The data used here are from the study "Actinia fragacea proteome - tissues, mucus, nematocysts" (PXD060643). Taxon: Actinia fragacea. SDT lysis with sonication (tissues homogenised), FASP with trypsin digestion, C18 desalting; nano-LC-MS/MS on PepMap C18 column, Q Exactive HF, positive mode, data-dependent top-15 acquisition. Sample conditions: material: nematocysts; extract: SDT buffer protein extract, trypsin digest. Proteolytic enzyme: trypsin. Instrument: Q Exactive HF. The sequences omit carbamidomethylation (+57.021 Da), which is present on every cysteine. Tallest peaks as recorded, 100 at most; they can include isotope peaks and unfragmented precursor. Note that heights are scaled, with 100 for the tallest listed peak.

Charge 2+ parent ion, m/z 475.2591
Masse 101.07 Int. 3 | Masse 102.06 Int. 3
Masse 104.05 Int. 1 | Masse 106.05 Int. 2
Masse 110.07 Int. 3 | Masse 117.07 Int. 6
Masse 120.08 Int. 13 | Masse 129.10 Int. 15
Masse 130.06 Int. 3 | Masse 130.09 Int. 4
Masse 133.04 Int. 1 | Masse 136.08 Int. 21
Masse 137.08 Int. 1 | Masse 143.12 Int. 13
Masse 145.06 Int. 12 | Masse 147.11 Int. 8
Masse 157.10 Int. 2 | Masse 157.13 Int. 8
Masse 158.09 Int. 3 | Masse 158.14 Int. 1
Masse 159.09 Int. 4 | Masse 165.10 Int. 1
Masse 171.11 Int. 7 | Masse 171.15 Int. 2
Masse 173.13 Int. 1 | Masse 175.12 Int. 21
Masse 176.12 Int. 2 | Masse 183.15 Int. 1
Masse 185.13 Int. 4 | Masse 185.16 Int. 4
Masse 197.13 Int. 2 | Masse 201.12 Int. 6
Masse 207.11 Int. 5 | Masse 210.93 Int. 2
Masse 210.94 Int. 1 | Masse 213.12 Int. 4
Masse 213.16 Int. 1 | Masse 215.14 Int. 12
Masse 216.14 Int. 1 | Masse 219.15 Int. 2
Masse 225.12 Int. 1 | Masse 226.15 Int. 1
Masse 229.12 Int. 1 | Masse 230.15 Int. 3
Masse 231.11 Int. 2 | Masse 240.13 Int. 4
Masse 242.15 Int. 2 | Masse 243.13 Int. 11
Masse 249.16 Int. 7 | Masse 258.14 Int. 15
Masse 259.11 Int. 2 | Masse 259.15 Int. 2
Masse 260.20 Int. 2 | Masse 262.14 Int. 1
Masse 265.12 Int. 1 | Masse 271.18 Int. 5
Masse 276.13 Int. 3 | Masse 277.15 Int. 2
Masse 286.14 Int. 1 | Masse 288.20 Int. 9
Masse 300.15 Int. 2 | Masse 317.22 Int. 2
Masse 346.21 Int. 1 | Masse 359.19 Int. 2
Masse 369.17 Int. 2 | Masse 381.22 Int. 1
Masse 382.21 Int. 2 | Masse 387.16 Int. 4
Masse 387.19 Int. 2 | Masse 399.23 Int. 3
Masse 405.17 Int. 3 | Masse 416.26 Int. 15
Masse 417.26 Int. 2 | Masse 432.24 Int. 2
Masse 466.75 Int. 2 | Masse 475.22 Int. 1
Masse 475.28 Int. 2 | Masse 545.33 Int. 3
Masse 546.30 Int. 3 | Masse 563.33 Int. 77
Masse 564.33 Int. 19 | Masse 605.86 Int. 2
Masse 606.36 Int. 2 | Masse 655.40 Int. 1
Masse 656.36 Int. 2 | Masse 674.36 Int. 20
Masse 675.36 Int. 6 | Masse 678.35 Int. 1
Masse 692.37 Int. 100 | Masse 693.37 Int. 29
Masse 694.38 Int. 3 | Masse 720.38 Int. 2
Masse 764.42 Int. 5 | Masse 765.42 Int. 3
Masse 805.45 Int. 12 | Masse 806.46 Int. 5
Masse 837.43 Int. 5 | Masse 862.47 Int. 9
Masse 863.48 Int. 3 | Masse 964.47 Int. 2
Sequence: SGLEFQIR [99%]
Modifications: none
Formula: C42H68N12O13
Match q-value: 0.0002
Protein match: Tauropine dehydrogenase-like isoform X2 (LOC116298751, A0A6P8ID20)
Residues: 123-130
Observed mass: 948.504 Da
Order not fixed by the main ion series: none
Peak identities: 175.12 (y1) | 288.20 (y2) | 416.26 (y3) | 563.33 (y4) | 692.37 (y5) | 805.45 (y6) | 862.47 (y7) | 145.06 (b2) | 258.14 (b3) | 387.19 (b4) | 158.09 (y1-NH3) | 271.18 (y2-NH3) | 399.23 (y3-NH3) | 546.30 (y4-NH3) | 674.36 (y5-H2O) | 240.13 (b3-H2O) | 369.17 (b4-H2O) | 117.07 (a2) | 230.15 (a3) | 359.19 (a4) | 143.12 (int GL-CO) | 171.11 (int GL) | 215.14 (int LE-CO) | 225.12 (int LE-H2O) | 242.15 (int QI) | 243.13 (int LE) | 276.13 (int FQ) | 300.15 (int GLE) | 387.16 (int EFQ-H2O) | 405.17 (int EFQ) | 101.07 (imm(Q)) | 102.06 (imm(E)) | 120.08 (imm(F)) | 176.12 (y1 iso1) | 216.14 (int LE-CO iso1) | 259.15 (b3 iso1) | 417.26 (y3 iso1) | 564.33 (y4 iso1) | 675.36 (y5-H2O iso1) | 693.37 (y5 iso1) | 694.38 (y5 iso2) | 806.46 (y6 iso1) | 863.48 (y7 iso1)